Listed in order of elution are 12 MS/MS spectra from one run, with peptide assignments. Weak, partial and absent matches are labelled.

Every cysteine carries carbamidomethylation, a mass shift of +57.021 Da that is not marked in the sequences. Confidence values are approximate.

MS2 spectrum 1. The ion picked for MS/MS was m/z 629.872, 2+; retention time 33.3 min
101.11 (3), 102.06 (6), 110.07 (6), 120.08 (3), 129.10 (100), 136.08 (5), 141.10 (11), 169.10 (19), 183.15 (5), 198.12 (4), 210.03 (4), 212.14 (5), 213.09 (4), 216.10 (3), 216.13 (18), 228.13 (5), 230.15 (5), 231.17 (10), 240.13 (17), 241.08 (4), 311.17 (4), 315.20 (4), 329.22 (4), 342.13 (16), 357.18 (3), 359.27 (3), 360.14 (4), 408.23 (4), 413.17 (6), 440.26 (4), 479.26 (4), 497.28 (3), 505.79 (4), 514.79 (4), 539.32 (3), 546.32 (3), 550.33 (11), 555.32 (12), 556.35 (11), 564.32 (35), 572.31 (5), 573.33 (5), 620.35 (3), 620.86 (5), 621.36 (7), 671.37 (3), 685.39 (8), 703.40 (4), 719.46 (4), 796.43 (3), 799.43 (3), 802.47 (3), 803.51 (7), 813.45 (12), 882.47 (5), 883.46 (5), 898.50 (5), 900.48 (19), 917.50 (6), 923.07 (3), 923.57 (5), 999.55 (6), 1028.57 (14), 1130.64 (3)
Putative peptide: KTVQVEQSKVL
Estimated confidence: 99%
Also possible: n/a
Theoretical neutral mass: 1257.7293 Da
Ions assigned:
  101.11 a1
  102.06 imm E
  212.14 b2-H2O
  230.15 b2
  231.17 y2
  315.20 int SKV
  329.22 b3
  357.18 int QVE
  359.27 y3
  440.26 b4-NH3
  505.79 b9-H2O++
  514.79 b9++
  539.32 b5-NH3
  555.32 b10-H2O++
  556.35 b5
  564.32 b10++
  620.86 prec-H2O++
  621.36 prec-NH3++
  685.39 b6
  703.40 y6
  796.43 b7-NH3
  802.47 y7
  813.45 b7
  882.47 b8-H2O
  883.46 b8-NH3
  900.48 b8
  1028.57 b9
  1130.64 y10

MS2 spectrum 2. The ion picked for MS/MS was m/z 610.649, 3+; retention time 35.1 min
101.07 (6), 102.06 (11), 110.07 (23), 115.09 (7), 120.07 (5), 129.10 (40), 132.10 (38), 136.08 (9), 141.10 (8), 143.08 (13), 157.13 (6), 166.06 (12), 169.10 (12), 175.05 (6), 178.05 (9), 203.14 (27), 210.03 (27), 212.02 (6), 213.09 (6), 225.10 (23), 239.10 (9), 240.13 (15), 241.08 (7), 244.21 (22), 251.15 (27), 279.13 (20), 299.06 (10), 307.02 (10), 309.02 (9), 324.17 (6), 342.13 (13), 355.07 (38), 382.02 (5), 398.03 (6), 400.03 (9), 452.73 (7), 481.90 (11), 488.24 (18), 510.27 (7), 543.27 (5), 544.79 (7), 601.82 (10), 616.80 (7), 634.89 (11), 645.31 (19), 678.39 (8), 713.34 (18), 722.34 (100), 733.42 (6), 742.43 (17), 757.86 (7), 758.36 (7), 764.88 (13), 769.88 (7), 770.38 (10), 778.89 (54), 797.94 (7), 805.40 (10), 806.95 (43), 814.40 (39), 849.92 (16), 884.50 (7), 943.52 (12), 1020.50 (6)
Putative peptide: IHKKCHSEPDGPGIAAL
Estimated confidence: 99%
Also possible: n/a
Theoretical neutral mass: 1828.9254 Da
Ions assigned:
  102.06 imm E
  110.07 imm H
  115.09 int AA-CO
  132.10 y1
  143.08 int AA
  203.14 y2
  213.09 int PD
  225.10 int HS
  251.15 b2
  342.13 int EPD
  616.80 b10++
  645.31 b11++
  713.34 b13-H2O++
  722.34 b13++
  769.88 b14-H2O++
  770.38 b14-NH3++
  778.89 b14++
  805.40 b15-H2O++
  814.40 b15++
  849.92 b16++
  1020.50 b8

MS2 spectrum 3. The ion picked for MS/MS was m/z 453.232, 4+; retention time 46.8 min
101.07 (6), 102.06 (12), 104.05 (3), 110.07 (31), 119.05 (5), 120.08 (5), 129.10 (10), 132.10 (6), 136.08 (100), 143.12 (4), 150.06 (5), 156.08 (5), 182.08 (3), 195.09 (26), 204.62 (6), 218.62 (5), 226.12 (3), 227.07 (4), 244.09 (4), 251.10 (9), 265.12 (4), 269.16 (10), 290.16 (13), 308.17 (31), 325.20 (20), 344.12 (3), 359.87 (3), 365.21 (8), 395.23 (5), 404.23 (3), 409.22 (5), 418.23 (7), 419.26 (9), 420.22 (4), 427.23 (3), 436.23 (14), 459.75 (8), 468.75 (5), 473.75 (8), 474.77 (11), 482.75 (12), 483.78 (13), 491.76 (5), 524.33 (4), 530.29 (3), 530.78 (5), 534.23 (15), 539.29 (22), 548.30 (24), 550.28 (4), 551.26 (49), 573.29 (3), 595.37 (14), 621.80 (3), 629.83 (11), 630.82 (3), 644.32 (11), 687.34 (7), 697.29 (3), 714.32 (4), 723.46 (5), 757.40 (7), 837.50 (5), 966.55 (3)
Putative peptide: HGIQDYEENKARVHL as its M+1 isotope
Estimated confidence: 99%
Also possible: n/a
Theoretical neutral mass: 1807.8965 Da
Ions assigned:
  101.07 imm Q
  102.06 imm E
  110.07 imm H
  132.10 y1
  136.08 imm Y
  195.09 b2
  218.62 b4++
  244.09 int QD
  269.16 y2
  290.16 b3-H2O
  308.17 b3
  419.26 y7++
  420.22 y10+++
  436.23 b4
  474.77 y8-H2O++
  483.78 y8++
  524.33 y4
  534.23 b5-NH3
  539.29 y9-H2O++
  548.30 y9++
  551.26 b5
  595.37 y5
  629.83 y10++
  687.34 y11++
  697.29 b6-NH3
  714.32 b6
  723.46 y6
  837.50 y7
  966.55 y8

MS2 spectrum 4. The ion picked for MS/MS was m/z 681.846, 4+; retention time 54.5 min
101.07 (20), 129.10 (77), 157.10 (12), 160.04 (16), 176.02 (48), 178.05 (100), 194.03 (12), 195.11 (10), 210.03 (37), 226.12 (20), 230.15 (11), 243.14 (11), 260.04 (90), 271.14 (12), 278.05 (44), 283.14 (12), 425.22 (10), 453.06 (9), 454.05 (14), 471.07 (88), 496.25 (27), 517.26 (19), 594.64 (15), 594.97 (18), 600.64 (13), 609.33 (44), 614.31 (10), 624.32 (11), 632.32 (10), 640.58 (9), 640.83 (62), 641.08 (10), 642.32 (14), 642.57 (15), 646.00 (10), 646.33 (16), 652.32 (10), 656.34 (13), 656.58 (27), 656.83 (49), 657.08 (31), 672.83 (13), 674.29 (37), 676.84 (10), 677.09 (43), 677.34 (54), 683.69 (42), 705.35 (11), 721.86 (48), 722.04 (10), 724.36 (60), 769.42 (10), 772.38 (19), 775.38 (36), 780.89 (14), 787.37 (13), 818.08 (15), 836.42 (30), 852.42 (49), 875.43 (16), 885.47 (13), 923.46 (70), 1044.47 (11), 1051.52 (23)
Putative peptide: VGNKCDLPSRTVDTKQAQDLARSY as its M+2 isotope
Estimated confidence: 99%
Also possible: n/a
Theoretical neutral mass: 2721.3504 Da
Ions assigned:
  101.07 imm Q
  129.10 a2
  157.10 b2
  230.15 int TK
  243.14 a3
  271.14 b3
  425.22 y3
  496.25 y4
  517.26 y9-H2O++
  600.64 b16+++
  609.33 y5
  624.32 b17+++
  632.32 y11-NH3++
  640.83 y11++
  642.32 y22++++
  642.57 y22++++ 13C
  646.00 y17+++
  646.33 y17+++ 13C
  656.34 int PSRTVD
  656.58 y23++++
  656.83 y23++++ 13C
  657.08 y23++++ 13C2
  674.29 b6
  676.84 prec-H2O++++
  677.09 prec-NH3++++
  677.34 prec-NH3++++ 13C
  683.69 y18+++
  705.35 b19+++
  721.86 b13++
  722.04 y19+++
  724.36 y6
  772.38 b14++
  775.38 y20+++
  787.37 b7
  818.08 y21+++
  836.42 b15++
  852.42 y7
  923.46 y8
  1051.52 y9

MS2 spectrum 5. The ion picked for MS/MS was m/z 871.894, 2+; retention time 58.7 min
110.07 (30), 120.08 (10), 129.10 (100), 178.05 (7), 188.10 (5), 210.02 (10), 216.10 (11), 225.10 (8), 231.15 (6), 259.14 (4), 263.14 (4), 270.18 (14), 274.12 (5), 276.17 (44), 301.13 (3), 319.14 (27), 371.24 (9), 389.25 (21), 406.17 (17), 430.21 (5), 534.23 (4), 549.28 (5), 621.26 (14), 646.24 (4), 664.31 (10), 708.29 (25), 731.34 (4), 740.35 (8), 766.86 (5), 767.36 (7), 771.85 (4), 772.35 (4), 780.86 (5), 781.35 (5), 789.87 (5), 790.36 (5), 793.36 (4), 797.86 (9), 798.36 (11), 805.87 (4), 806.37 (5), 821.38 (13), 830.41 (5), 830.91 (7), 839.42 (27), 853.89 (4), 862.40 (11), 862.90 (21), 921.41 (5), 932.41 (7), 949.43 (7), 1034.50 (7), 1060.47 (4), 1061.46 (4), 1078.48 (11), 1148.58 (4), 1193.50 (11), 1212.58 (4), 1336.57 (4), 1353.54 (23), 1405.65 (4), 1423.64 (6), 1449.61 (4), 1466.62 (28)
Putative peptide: FKLCDEQLSSQSHY as its M+1 isotope
Estimated confidence: 99%
Also possible: n/a
Theoretical neutral mass: 1740.7777 Da
Ions assigned:
  110.07 imm H
  120.08 imm F
  188.10 int SQ-CO
  216.10 int SQ
  225.10 int SH
  259.14 b2-NH3
  274.12 int LC
  276.17 b2
  301.13 y2-H2O
  319.14 y2
  371.24 b3-H2O
  389.25 b3
  406.17 y3
  534.23 y4
  549.28 b4
  621.26 y5
  664.31 b5
  708.29 y6
  771.85 b13-H2O++
  772.35 b13-NH3++
  780.86 b13++
  781.35 b13++ 13C
  793.36 b6
  797.86 y13++
  798.36 y13++ 13C
  821.38 y7
  921.41 b7
  932.41 y8-NH3
  949.43 y8
  1034.50 b8
  1060.47 y9-H2O
  1078.48 y9
  1193.50 y10
  1353.54 y11
  1423.64 b12
  1449.61 y12-NH3
  1466.62 y12

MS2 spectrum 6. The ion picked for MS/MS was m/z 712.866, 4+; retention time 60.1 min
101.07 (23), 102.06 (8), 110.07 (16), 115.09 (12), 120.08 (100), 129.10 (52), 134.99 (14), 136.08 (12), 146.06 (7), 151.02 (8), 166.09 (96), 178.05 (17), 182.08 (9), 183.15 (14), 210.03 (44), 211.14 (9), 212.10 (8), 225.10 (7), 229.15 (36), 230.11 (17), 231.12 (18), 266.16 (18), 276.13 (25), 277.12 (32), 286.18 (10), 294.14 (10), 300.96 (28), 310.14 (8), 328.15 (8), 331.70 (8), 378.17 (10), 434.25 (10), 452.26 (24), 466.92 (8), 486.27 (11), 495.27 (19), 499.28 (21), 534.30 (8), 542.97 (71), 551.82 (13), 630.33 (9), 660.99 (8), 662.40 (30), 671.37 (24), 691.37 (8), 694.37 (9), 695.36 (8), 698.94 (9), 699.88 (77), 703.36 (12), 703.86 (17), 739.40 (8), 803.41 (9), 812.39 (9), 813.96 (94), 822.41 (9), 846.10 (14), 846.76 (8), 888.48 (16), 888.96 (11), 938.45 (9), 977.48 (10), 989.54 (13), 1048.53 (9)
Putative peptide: KHSVPLPTELSSEAKTKSESTSGATQF as its M+1 isotope
Estimated confidence: 90%
Also possible: n/a
Theoretical neutral mass: 2846.4298 Da
Ions assigned:
  101.07 imm Q
  102.06 imm E
  110.07 imm H
  120.08 imm F
  166.09 y1
  212.10 int GAT-H2O
  230.11 int GAT
  266.16 b2
  276.13 y2-H2O
  277.12 y2-NH3
  294.14 y2
  310.14 int PTE-H2O
  328.15 int PTE
  331.70 b6++
  378.17 y3-NH3
  434.25 b4-H2O
  452.26 b4
  486.27 b9-H2O++
  495.27 b9++
  551.82 b10++
  662.40 b6
  694.37 b13-H2O++
  703.36 b13++
  989.54 b9

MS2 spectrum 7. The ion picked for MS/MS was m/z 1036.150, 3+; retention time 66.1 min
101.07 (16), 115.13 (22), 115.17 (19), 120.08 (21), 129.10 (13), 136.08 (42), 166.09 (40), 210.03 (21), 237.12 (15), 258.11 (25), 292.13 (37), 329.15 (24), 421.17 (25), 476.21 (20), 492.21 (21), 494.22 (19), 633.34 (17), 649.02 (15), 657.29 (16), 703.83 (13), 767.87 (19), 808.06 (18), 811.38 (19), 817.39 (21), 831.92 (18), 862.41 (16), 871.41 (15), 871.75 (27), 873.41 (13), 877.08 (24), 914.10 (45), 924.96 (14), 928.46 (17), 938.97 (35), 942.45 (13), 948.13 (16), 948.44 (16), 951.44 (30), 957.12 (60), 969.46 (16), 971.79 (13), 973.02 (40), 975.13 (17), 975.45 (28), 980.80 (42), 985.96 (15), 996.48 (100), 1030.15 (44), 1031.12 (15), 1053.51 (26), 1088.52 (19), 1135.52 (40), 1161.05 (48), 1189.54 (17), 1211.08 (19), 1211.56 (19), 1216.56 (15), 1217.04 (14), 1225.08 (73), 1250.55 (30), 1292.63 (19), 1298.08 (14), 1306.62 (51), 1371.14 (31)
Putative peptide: RYLAEVACGDDRKQTIDNSQGAYQEAF as its M+1 isotope
Estimated confidence: 99%
Also possible: n/a
Theoretical neutral mass: 3104.4258 Da
Ions assigned:
  101.07 imm Q
  120.08 imm F
  136.08 imm Y
  166.09 y1
  237.12 y2
  258.11 int QE
  292.13 int YQ
  329.15 int QEA
  421.17 int YQE
  476.21 y4-H2O
  492.21 int AYQE
  494.22 y4
  633.34 b5
  657.29 y5
  703.83 b12++
  767.87 b13++
  938.97 b16++
  985.96 y17++
  996.48 b17++
  1030.15 prec-NH3+++
  1053.51 b18++
  1088.52 b19-NH3++
  1135.52 b10
  1161.05 b20++
  1216.56 b22-NH3++
  1225.08 b22++
  1250.55 b11
  1306.62 b23++

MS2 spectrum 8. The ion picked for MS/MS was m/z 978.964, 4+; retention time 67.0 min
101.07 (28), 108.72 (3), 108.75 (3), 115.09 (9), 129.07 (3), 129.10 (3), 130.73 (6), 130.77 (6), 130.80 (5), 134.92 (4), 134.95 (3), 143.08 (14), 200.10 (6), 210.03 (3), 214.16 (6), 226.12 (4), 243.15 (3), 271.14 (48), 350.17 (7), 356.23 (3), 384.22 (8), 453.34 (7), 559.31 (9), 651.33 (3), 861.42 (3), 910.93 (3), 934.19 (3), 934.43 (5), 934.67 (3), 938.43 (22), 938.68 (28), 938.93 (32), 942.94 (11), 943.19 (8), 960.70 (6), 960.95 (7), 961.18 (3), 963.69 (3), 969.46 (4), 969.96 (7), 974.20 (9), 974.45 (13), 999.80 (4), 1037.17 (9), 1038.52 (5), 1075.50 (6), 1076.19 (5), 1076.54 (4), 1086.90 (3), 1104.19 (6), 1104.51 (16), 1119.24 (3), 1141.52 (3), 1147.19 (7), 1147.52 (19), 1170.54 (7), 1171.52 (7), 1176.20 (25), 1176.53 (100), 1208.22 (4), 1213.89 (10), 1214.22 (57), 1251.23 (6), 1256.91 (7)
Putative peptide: AAQISESDLNERSANKEESEKERPEEQGPRMAFF as its M+3 isotope
Estimated confidence: 50%
Also possible: AAQISESDLNERSAN(deam)KEESEKERPEEQGPRMAFF as its M+2 isotope, probability 5%
Deamidation and a 13C precursor both add about 1 Da.
Ions assigned for the first candidate:
  101.07 imm Q
  115.09 a2
  143.08 b2
  243.15 a3
  271.14 b3
  356.23 a4
  384.22 b4
  861.42 y14++
  960.95 y16-NH3++
  969.46 y16++
  1104.19 y28+++
  1147.19 y29+++
  1147.52 y29+++ 13C
  1176.20 b31+++
  1176.53 b31+++ 13C
  1213.89 y31+++
  1214.22 y31+++ 13C

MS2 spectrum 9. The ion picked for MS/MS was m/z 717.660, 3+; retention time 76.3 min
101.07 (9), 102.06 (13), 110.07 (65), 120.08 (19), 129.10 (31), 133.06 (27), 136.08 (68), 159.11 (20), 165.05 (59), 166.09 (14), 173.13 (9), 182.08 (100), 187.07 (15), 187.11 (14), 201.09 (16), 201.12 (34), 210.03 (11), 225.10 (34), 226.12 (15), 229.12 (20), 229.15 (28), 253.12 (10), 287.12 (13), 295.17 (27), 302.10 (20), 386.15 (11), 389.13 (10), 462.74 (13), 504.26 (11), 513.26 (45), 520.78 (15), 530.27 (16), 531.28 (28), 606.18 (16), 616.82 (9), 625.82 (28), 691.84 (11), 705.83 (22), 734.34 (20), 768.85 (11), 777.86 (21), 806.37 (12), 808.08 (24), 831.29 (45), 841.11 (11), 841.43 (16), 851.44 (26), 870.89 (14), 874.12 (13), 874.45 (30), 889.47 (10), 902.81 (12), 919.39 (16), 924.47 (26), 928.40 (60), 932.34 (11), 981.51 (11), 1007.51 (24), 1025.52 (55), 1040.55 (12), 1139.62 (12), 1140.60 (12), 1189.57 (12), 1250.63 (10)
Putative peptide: HSLMDRALTPQCGSGEDLY as its M+1 isotope
Estimated confidence: 99%
Also possible: n/a
Theoretical neutral mass: 2148.9568 Da
Ions assigned:
  101.07 imm Q
  102.06 imm E
  110.07 imm H
  136.08 imm Y
  173.13 int SL-CO
  182.08 y1
  187.07 int GE
  201.12 int SL
  225.10 b2
  226.12 int PQ
  229.12 int DL
  295.17 y2
  302.10 int GED
  386.15 int PQC
  389.13 int SGED
  462.74 b8++
  504.26 b9-H2O++
  513.26 b9++
  616.82 b11-H2O++
  625.82 b11++
  705.83 b12++
  734.34 b13++
  768.85 b14-H2O++
  777.86 b14++
  806.37 b15++
  870.89 b16++
  919.39 b17-H2O++
  924.47 b8
  928.40 b17++
  1007.51 b9-H2O
  1025.52 b9
  1250.63 b11

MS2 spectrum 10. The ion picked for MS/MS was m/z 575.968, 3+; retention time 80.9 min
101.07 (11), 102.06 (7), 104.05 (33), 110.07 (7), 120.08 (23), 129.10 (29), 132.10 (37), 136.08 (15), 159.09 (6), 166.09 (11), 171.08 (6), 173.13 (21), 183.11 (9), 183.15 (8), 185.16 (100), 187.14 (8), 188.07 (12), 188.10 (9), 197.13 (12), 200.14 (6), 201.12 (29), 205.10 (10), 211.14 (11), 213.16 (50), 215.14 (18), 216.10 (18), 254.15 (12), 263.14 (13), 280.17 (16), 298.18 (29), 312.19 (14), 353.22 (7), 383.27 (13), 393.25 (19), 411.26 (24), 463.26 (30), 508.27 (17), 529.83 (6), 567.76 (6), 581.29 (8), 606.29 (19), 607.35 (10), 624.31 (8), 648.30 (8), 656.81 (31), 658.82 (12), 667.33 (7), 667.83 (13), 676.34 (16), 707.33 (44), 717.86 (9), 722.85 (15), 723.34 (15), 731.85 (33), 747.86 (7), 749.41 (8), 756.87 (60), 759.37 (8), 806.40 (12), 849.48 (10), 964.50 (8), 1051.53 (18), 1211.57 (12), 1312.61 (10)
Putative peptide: LVVTTCSDNKVRFW as its M+1 isotope
Estimated confidence: 99%
Also possible: n/a
Theoretical neutral mass: 1723.8716 Da
Ions assigned:
  120.08 imm F
  159.09 imm W
  173.13 int VT-CO
  183.11 int VT-H2O
  185.16 a2
  201.12 int VT
  205.10 y1
  213.16 b2
  508.27 y3
  606.29 y9++
  648.30 y10-NH3++
  656.81 y10++
  707.33 y11++
  747.86 y12-H2O++
  756.87 y12++
  806.40 y13++
  849.48 y6
  964.50 y7
  1051.53 y8
  1211.57 y9
  1312.61 y10

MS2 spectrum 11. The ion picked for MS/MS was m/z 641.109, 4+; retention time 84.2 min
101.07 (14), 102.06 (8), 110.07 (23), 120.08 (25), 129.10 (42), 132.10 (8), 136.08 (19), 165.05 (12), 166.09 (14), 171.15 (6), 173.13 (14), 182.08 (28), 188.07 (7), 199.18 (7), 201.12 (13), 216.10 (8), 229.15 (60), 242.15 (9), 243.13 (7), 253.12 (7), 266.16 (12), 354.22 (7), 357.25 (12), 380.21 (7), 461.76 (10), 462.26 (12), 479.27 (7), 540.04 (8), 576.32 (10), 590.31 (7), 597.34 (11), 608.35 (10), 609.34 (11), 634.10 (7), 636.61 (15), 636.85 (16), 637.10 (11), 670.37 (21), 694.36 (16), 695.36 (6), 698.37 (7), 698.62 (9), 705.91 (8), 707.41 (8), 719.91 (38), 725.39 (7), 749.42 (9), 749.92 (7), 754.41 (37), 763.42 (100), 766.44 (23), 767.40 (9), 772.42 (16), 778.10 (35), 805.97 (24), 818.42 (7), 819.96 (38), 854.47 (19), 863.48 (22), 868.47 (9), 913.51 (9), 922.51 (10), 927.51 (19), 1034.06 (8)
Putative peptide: TRLPESVERLTGVSISQVNHKPL as its M+1 isotope
Estimated confidence: 99%
Also possible: n/a
Theoretical neutral mass: 2559.4133 Da
Ions assigned:
  101.07 imm Q
  102.06 imm E
  110.07 imm H
  132.10 y1
  173.13 int SI-CO
  201.12 int SI
  216.10 int SQ
  229.15 y2
  266.16 int HK
  354.22 y6++
  357.25 y3
  380.21 int NHK
  461.76 y8++
  462.26 y8++ 13C
  479.27 int VNHK
  597.34 b5
  608.35 y5
  636.61 prec-NH3++++
  670.37 b12++
  707.41 y6
  719.91 b13++
  754.41 b14-H2O++
  763.42 b14++
  778.10 b21+++
  819.96 b15++
  854.47 b16-H2O++
  863.48 b16++
  922.51 y8
  927.51 b17++
  1034.06 b19++

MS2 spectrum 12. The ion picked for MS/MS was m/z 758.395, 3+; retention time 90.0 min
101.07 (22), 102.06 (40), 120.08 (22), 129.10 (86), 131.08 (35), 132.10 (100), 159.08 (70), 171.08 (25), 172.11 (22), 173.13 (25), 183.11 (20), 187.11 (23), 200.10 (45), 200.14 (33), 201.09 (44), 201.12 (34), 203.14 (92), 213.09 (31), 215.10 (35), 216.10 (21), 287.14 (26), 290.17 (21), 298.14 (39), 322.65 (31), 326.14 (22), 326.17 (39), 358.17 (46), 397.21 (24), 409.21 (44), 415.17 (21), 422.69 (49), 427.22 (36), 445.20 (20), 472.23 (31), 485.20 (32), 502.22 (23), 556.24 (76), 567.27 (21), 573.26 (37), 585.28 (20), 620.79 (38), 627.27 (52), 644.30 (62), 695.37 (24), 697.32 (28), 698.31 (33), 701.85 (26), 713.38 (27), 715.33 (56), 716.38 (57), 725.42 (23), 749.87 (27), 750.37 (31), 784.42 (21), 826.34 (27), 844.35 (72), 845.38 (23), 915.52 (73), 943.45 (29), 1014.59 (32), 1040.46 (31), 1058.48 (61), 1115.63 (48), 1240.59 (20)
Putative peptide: QASSQAAAEVDVTVAKPDLTSAL as its M+1 isotope
Estimated confidence: 99%
Also possible: n/a
Theoretical neutral mass: 2271.1594 Da
Ions assigned:
  101.07 a1
  102.06 imm E
  131.08 int AS-CO
  132.10 y1
  159.08 int AS
  172.11 a2
  173.13 int VT-CO
  183.11 int VT-H2O
  187.11 int VD-CO
  200.10 b2
  200.14 int AK
  201.09 int AE
  201.12 int VT
  203.14 y2
  213.09 int PD
  215.10 int VD
  216.10 int SQ
  287.14 b3
  290.17 y3
  326.17 int PDL
  358.17 int SQAA
  427.22 int PDLT
  485.20 b5-NH3
  502.22 b5
  556.24 b6-NH3
  573.26 b6
  585.28 int PDLTSA
  627.27 b7-NH3
  644.30 b7
  697.32 b8-H2O
  698.31 b8-NH3
  715.33 b8
  716.38 y7
  915.52 y9
  943.45 b10
  1014.59 y10
  1040.46 b11-H2O
  1058.48 b11
  1115.63 y11
  1240.59 b13-H2O

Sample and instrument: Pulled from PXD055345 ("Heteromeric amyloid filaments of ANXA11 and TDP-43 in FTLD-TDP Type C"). Organism: Homo sapiens. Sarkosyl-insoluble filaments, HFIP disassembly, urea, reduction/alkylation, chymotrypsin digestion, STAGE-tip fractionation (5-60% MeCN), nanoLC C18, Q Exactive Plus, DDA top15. Sample details: material: prefrontal cortex, sarkosyl-insoluble filament extract; clinical group: FTLD-TDP type C; extract: sarkosyl-insoluble, chymotrypsin digest; fraction: 3. Protease: chymotrypsin. The mass spectrometer used was Q Exactive Plus, with HCD as the fragmentation method.